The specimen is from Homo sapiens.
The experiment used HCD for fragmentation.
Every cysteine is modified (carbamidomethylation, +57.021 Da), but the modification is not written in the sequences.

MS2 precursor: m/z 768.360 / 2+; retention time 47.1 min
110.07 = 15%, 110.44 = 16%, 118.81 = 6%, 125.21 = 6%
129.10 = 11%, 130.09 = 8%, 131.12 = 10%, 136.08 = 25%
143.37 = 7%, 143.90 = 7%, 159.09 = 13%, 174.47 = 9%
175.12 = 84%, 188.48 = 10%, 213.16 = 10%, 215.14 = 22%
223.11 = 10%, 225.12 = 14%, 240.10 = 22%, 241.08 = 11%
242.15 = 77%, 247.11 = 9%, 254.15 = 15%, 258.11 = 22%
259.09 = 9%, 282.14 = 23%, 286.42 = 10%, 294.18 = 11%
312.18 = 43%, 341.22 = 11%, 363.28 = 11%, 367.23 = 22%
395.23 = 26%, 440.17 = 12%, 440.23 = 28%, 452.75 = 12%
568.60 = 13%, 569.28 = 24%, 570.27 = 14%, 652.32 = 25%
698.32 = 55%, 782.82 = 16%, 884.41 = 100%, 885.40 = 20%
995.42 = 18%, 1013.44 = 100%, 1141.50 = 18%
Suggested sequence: [-17.0265]-QAVLQEWEEQHR
Probability: 99%
Modifications: cyclisation to pyroglutamate on the N-terminus | Bonds covered: 9 of 11 | From protein: Chondroitin sulfate N-acetylgalactosaminyltransferase 1 (CSGALNACT1, Q8TDX6) | Residues: 58-69 | Measured neutral mass: 1534.705 Da
Peak identities:
110.07 → H immonium
159.09 → W immonium
175.12 → y1
240.10 → internal-QE-H2O
241.08 → internal-EE-H2O
242.15 → internal-LQ
254.15 → a3
258.11 → internal-QE
259.09 → internal-EE
282.14 → b3
312.18 → y2
341.22 → internal-VLQ
367.23 → a4
395.23 → b4
440.23 → y3
569.28 → y4
652.32 → b6
698.32 → y5
884.41 → y6
995.42 → y7-H2O
1013.44 → y7
1141.50 → y8